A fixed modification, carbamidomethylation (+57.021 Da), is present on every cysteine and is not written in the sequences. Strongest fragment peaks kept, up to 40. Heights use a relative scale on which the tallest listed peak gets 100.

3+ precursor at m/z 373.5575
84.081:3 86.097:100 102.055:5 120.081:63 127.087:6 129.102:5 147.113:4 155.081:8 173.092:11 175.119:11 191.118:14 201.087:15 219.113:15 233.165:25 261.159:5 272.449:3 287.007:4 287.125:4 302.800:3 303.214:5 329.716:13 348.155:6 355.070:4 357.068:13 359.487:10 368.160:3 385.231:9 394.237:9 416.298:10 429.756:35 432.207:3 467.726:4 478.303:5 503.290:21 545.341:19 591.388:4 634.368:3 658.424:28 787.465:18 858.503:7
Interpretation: LFAELEIKR
How sure: very high
Also possible: none in contention
PTMs: none
Precursor mass error: +1.0 ppm
Intensity explained: 84%
Protein match: DnaJ homolog subfamily C member 8 (DNAJC8, O75937)
Residues: 169-177
Order taken from the database: none
Peak identities:
y1: 175.119
y2: 303.214
y3: 416.298
y4: 545.341
y5: 658.424
y5^2: 329.716
y6: 787.465
y6^2: 394.237
y7: 858.503
y7^2: 429.756
y8^2: 503.290
b2: 261.159
y6-H2O^2: 385.231
a2: 233.165
int. AE-CO: 173.092
int. FA-CO: 191.118
int. AE: 201.087
int. FA: 219.113
int. FAE: 348.155
K-NH3 immonium: 84.081
L/I immonium: 86.097
E immonium: 102.055
F immonium: 120.081

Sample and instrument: Source organism: Homo sapiens. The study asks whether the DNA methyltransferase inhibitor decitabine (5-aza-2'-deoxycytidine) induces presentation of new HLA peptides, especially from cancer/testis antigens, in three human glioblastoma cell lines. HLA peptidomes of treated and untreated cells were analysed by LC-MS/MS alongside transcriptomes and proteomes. For these spectra the fragmentation method was HCD.